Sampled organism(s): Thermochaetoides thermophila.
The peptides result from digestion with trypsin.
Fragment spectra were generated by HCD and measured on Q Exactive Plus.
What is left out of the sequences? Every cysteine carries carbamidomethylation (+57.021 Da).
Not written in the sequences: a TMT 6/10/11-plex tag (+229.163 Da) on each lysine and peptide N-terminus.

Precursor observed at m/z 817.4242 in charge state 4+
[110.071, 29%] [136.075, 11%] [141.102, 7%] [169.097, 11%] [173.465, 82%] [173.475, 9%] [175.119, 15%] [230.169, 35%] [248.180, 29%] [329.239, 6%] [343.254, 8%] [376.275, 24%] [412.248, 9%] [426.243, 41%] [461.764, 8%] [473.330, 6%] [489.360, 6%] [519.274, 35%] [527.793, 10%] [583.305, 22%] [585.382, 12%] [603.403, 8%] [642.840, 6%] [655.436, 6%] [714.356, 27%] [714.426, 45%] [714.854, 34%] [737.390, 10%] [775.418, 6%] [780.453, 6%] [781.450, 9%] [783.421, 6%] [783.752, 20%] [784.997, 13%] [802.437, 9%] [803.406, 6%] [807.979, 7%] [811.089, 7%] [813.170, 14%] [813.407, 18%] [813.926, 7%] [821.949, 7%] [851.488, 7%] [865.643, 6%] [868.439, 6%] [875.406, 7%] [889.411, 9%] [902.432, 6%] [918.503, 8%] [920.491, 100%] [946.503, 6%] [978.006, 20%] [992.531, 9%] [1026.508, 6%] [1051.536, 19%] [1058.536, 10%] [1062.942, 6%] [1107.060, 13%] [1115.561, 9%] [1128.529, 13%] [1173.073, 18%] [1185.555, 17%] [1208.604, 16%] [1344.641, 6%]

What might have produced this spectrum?
1. LLEEHADQFDPTKVGPEGGEEVQGAR [almost certain]

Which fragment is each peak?
110.071 [imm(H)] | 175.119 [y1] | 230.169 [tag ion] | 343.254 [b1] | 426.243 [b5^2] | 461.764 [b6^2] | 519.274 [b7^2] | 583.305 [b8^2] | 585.382 [b3] | 655.436 [int(PTKV)] | 714.356 [b10^2] | 714.426 [b4] | 714.854 [b10^2 13C] | 813.170 [parent-NH3^4] | 813.407 [b12^2] | 851.488 [b5] | 902.432 [y9] | 920.491 [y16^2] | 978.006 [y17^2] | 1051.536 [y18^2] | 1107.060 [y19-NH3^2] | 1115.561 [y19^2] | 1128.529 [y11] | 1173.073 [y20^2] | 1185.555 [y12] | 1208.604 [y21^2]

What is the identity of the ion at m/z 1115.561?
mz=1115.561; ion=y19^2; description=the last 19 residues (QFDPTKVGPEGGEEVQGAR), charge 2+

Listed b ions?
b1, b3, b4, b5, b6, b7, b8, b10 and b12.

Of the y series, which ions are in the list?
y1, y9, y11, y12, y16, y17, y18, y19, y20 and y21.